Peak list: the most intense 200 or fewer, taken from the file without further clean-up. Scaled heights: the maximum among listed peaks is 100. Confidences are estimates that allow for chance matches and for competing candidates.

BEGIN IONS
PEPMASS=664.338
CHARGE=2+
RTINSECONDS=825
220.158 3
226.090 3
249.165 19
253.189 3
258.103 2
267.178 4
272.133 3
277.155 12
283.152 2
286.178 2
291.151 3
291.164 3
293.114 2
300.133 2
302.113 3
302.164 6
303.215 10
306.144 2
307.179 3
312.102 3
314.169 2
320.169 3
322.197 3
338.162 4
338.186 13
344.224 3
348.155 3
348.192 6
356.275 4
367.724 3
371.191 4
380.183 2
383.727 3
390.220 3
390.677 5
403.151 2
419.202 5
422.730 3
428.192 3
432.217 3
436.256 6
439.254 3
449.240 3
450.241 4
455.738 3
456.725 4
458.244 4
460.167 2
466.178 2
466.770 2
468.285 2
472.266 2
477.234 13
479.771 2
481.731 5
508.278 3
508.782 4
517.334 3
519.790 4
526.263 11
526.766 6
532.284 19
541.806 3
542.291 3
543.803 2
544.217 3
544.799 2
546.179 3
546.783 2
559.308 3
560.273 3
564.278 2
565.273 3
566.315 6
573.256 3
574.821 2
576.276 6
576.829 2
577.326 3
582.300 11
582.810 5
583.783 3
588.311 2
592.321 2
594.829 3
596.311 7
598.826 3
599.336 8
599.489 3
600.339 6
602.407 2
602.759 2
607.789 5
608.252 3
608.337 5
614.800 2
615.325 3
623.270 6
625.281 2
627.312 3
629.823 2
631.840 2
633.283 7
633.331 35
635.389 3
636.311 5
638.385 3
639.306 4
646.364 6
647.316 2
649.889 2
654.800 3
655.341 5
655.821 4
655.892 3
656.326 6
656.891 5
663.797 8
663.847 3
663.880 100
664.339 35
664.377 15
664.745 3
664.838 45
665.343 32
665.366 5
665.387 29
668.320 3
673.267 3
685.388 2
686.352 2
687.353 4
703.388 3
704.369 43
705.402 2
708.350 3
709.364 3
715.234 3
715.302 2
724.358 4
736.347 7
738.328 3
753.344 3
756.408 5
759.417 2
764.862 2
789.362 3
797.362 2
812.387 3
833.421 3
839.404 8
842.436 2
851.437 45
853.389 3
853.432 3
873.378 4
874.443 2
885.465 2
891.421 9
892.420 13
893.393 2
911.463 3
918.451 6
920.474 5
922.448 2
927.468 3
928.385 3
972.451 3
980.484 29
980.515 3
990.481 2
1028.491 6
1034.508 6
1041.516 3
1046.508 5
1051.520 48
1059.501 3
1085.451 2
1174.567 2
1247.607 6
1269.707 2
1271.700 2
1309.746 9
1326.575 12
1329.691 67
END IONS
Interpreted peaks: 303.215 -> y2+ +RK, 532.284 -> y5+ +GGD, 633.331 -> y6+ +T, 704.369 -> y7+ +A, 851.437 -> y8+ +F, 980.484 -> y9+ +E, 1051.520 -> y10+ +A, 526.263 -> y10++, 582.810 -> y11++ +L, 277.155 -> b2+ +YL, 348.192 -> b3+ +A, 477.234 -> b4+ +E, 615.325 -> y6-H2O+, 686.352 -> y7-H2O+, 833.421 -> y8-H2O+, 892.420 -> b9-H2O+, 449.240 -> a4+, 655.821 -> parent-NH3++, 664.339 -> parent++, 348.155 -> int(AEF), 526.766 -> y10++ 13C, 656.326 -> parent-NH3++ 13C, 664.838 -> parent++ 13C, 665.343 -> parent++ 13C2
Plausible peptides:
1. YLAEFATGGDRK: near certain
Formula: C59H90N16O19 | Monoisotopic mass: 1326.6568 Da | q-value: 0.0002 | Measured neutral mass: 1326.661 Da | Order not fixed by the main ion series: G8-D10, R11-K12

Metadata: Digestion was done with trypsin. Mass spectrometer: timsTOF Pro.